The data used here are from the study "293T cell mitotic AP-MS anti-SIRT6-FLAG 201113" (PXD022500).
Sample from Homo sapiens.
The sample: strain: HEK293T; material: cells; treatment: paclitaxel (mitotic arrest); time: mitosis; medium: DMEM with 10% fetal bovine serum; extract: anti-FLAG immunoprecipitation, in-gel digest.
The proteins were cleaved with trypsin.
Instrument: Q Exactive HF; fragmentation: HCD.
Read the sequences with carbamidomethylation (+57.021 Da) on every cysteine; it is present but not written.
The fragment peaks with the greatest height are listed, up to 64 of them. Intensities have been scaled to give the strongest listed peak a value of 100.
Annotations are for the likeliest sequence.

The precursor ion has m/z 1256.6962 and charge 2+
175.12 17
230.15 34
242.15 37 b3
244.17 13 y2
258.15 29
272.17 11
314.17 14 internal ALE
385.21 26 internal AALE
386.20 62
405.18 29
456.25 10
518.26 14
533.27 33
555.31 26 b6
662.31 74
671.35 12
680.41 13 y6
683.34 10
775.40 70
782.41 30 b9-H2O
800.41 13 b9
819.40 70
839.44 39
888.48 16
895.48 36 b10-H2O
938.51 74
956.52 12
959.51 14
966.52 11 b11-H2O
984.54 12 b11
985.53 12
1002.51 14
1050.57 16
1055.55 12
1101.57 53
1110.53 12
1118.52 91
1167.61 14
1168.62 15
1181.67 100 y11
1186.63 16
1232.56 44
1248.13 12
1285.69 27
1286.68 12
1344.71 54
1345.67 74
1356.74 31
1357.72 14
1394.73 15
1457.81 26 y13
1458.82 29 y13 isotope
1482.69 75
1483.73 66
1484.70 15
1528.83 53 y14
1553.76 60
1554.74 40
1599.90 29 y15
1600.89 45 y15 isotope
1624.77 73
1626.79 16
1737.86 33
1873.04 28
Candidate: VAALEASGTLAALYPVAFSSHLVPK, probability 90%
Modified residues: none; Elemental formula: C117H186N28O33; Matched intensity: 25%; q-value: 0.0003; Protein match: MMS19 nucleotide excision repair protein homolog (MMS19, Q96T76); Precursor neutral mass: 2511.378 Da; Order not fixed by the main ion series: V1-A3, L4-A6, S7-T9, L13-Y14, P15-S19, S20-V23, P24-K25